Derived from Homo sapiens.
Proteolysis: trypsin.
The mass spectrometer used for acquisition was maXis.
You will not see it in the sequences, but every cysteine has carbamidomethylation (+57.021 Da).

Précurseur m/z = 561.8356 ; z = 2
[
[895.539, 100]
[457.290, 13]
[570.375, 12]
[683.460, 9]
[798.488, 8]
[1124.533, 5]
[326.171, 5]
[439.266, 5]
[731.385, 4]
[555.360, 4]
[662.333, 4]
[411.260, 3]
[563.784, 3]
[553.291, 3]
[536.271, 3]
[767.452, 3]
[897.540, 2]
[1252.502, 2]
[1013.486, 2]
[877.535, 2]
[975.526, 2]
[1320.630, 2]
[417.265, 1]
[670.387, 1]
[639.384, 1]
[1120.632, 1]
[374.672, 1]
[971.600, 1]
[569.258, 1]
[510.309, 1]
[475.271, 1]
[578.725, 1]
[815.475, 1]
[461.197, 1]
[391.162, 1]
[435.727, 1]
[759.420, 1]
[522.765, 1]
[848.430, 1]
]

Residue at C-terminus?
Lysine, symbol K.

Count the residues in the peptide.
10 residues in total.

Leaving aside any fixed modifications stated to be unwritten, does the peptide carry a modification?
None to report.

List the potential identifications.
{"NIPDLLPGRK": "99%"}

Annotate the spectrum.
internal-IPD at 326.17 | y(8)-H2O²⁺ at 439.27 | y(4) at 457.29 | b(5)-NH3 at 536.27 | y(5) at 570.38 | y(6) at 683.46 | y(7) at 798.49 | y(8)-H2O at 877.54 | y(8) at 895.54

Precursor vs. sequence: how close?
We calculate m/z 561.8351, so the error is +0.8 ppm.

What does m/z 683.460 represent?
The ion at m/z 683.460 is y(6), corresponding to the last 6 residues (LLPGRK), charge 1+.